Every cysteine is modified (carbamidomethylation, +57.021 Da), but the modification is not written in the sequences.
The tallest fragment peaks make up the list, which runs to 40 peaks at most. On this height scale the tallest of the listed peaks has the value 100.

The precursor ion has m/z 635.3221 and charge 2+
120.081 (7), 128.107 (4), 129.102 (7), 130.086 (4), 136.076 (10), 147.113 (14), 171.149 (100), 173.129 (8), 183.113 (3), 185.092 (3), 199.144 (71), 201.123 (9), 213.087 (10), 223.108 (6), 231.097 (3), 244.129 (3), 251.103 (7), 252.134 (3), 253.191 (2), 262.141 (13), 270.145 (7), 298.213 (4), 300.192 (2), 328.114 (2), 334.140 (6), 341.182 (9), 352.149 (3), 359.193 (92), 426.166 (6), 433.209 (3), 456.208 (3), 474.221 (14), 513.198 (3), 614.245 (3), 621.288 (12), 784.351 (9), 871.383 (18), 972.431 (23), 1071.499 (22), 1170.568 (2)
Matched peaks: y1 +K at 147.113 | y2 +D at 262.141 | y3 +P at 359.193 | y4 +D at 474.221 | y5 +F at 621.288 | y6 +Y at 784.351 | y7 +S at 871.383 | y8 +T at 972.431 | y9 +V at 1071.499 | y10 +V at 1170.568 | b2 +VV at 199.144 | b3 +V at 298.213 | y1-18 at 129.102 | y1-17 at 130.086 | y2-18 at 244.129 | y3-18 at 341.182 | y4-18 at 456.208 | a2 at 171.149 | int VT-28 at 173.129 | int VT-18 at 183.113 | int DP-28 at 185.092 | int VT at 201.123 | int DP at 213.087 | int SY-28 at 223.108 | int SY at 251.103 | int VVT at 300.192 | int DPD at 328.114 | int TSY-18 at 334.140 | int TSY at 352.149 | int YFD at 426.166 | int SYFD at 513.198 | immonium F at 120.081 | immonium Y at 136.076
Potential peptides:
1. VVVTSYFDPDK (0.99)
Molecular formula: C59H88N12O19 | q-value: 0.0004 | Stretches of unproven order: none

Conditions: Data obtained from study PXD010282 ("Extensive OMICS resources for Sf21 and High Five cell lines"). Species listed for the study: Spodoptera frugiperda and Trichoplusia ni. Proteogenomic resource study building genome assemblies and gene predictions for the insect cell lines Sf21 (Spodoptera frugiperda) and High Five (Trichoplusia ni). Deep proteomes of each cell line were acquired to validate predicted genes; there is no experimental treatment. Sample conditions: strain: Sf21; material: cells; extract: tryptic peptides, high pH reversed-phase prefractionated; method: MaxQuant Andromeda peak list, HCD FTMS. The digestion used trypsin. Multiply charged fragments may be listed at their singly charged m/z, since the data were charge-deconvoluted.